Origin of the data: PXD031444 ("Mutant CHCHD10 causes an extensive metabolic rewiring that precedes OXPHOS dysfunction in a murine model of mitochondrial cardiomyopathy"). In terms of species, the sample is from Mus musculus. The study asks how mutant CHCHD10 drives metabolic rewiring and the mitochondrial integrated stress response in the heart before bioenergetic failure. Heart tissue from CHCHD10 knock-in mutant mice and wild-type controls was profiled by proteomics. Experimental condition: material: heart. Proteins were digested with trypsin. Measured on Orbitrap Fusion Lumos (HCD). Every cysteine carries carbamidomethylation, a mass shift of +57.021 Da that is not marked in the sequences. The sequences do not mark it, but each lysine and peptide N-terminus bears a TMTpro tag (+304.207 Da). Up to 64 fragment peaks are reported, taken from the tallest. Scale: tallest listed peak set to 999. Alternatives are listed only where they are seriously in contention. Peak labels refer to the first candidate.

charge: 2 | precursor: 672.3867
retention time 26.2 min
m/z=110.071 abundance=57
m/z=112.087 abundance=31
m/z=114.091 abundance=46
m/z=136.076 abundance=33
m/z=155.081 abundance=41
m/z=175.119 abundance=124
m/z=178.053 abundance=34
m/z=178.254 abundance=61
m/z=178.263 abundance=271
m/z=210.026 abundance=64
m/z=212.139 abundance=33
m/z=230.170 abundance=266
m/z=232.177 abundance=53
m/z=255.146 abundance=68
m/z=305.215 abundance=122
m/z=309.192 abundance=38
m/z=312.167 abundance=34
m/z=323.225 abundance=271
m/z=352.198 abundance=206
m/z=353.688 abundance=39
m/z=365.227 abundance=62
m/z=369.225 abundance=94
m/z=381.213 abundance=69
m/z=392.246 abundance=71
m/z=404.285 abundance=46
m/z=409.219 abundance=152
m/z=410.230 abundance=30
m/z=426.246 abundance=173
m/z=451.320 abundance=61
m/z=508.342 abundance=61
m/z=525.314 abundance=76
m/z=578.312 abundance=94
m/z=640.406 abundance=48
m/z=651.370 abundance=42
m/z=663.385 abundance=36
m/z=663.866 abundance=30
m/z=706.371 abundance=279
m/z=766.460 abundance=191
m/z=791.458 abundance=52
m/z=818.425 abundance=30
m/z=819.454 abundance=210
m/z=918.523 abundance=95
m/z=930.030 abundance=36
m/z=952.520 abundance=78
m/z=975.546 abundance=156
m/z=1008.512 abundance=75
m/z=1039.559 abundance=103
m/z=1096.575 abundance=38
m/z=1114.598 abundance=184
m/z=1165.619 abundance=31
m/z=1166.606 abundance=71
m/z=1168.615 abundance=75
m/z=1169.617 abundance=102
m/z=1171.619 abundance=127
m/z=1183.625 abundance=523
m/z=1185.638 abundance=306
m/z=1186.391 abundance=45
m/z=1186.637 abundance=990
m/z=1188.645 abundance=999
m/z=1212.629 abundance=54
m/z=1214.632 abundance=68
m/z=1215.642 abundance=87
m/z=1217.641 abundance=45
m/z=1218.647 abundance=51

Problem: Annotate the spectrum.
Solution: {"112.087": "immonium R-NH3", "175.119": "y1", "255.146": "y2-NH3", "305.215": "tag ion", "352.198": "y3-NH3", "369.225": "y3", "392.246": "b1", "409.219": "y4-NH3", "426.246": "y4", "525.314": "y5", "578.312": "b3", "663.385": "precursor-H2O 2+", "663.866": "precursor-NH3 2+", "706.371": "b4", "766.460": "y7", "791.458": "a5", "819.454": "b5", "918.523": "b6", "952.520": "y9", "975.546": "b7"}

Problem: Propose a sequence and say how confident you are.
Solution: SGQ(deam)QIVGPPR, very high, 98%

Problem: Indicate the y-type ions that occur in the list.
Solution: y1, y3, y4, y5, y7 and y9.

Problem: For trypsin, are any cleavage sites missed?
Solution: No site was missed.

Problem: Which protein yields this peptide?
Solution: NSFL1 cofactor p47 (Nsfl1c, Q9CZ44), residues 102 to 111.